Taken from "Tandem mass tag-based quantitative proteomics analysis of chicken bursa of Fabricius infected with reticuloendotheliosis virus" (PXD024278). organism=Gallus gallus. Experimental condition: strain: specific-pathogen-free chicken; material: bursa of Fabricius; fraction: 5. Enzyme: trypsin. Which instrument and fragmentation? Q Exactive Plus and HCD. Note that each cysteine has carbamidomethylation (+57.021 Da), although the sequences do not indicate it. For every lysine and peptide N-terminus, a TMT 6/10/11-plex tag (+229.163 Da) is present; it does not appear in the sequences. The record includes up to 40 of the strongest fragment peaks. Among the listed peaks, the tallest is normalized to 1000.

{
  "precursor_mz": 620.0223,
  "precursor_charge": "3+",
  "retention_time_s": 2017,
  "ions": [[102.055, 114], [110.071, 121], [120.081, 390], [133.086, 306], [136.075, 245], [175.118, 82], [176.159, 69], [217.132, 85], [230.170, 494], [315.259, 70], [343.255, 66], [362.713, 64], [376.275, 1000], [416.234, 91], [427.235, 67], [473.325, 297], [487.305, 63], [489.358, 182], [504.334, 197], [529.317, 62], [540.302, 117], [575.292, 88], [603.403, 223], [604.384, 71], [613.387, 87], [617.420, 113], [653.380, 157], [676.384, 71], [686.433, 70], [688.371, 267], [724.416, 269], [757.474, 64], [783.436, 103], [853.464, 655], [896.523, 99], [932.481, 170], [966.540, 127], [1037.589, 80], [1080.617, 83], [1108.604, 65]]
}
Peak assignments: 376.275: y1; 489.358: y2; 603.403: y3; 540.302: b2; 653.380: b3; 724.416: b4; 853.464: b5; 966.540: b6; 1037.589: b7; 1108.604: b8; 757.474: y5-CH4SO; 102.055: imm(E); 120.081: imm(F); 136.075: imm(Y); 230.170: cleaved tag
Assignment: YFLAELAAM[Oxidation]NIK, 0.99
Molecular formula: C81[13C]8H142N16[15N]2O22S
Cleavages seen: 10 of 11
Source protein: DNA-directed RNA polymerase subunit beta (POLR1B, A0A1D5PW04)
Residues: 1099-1110
Protein's organism: Gallus gallus
Residues whose order the peaks leave open: Y1-F2